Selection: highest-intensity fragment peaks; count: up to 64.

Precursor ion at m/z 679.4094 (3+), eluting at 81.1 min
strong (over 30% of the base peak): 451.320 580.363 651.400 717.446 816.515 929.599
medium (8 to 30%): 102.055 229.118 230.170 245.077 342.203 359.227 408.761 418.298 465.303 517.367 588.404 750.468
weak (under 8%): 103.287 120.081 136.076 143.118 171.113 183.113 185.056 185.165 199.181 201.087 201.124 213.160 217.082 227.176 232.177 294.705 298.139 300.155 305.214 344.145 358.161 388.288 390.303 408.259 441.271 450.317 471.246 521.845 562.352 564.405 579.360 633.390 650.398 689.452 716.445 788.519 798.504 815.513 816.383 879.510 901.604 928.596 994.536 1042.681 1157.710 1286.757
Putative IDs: {"[TMTpro]-LVAEVLLDEVAEK[TMTpro]": 0.99}
Modifications: a TMTpro tag on the N-terminus and a TMTpro tag on K13
Molecular formula: C80[13C]14H160N16[15N]4O28
Error: +0.1 ppm
Backbone bonds with an ion: 12 of 12
Neutral mass: 2035.206 Da
Residues whose order the peaks leave open: none
Peak annotations:
717.446  b4
816.515  b5
651.400  y3
451.320  y1
580.363  y2
929.599  b6
517.367  b2
588.404  b3
245.077  internal DE
418.298  b1
229.118  internal EV
342.203  internal EVL
750.468  y4
102.055  E immonium
305.214  tag ion
562.352  y2-H2O
358.161  internal LDE
201.087  internal AE
201.124  internal EV-CO
994.536  y6
199.181  internal LL-CO
227.176  internal LL
788.519  a5
689.452  a4
1157.710  b8
1042.681  b7
879.510  y5
633.390  y3-H2O
344.145  internal DEV
217.082  internal DE-CO
300.155  internal VAE
390.303  a1
213.160  internal VL
171.113  internal VA
185.165  internal VL-CO
471.246  internal LLDE
441.271  internal VLLD
798.504  b5-H2O
143.118  internal VA-CO
901.604  a6
1286.757  b9

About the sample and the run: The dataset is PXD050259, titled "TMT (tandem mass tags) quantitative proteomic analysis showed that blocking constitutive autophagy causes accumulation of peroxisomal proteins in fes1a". organism=Arabidopsis thaliana. The sample: material: seedlings; medium: MS solid medium. Protease used: trypsin. Spectra from Q Exactive HF, fragmentation method HCD.